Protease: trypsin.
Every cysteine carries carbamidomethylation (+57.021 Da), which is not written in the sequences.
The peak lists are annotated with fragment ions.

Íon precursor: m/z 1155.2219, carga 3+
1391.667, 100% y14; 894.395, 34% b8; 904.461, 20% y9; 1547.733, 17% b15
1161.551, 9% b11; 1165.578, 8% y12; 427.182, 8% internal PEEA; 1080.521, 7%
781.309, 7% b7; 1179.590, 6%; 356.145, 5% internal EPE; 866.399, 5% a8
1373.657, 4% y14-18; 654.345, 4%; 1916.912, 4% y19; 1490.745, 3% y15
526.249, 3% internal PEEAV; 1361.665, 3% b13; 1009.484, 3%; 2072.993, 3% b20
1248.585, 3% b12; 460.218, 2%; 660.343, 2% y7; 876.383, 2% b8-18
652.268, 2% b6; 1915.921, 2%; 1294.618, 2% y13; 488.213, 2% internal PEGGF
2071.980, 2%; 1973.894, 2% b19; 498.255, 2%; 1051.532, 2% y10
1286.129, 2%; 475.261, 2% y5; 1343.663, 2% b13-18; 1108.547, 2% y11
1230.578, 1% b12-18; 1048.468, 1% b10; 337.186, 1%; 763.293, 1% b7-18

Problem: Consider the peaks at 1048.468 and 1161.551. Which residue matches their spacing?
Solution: For a gap of 113.083, the match is leucine or isoleucine (L/I), with residue mass 113.084.

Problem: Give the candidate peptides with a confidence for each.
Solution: HGNIDDEIPGLSLGEPEEAVPEGGFPFGQGATAR (confidence 99%)

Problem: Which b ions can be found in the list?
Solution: b6, b7, b8, b10, b11, b12, b13, b15, b19 and b20.

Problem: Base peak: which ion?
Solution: At m/z 1391.667: y14, corresponding to the last 14 residues (PEGGFPFGQGATAR), charge 1+.

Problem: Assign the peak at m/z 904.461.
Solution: Peak at m/z 904.461, assigned y9: the last 9 residues (PFGQGATAR), charge 1+.

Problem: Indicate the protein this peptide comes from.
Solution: Glc8 protein (SMACR_07952, A0A8S8ZSQ0), residues 188 to 221.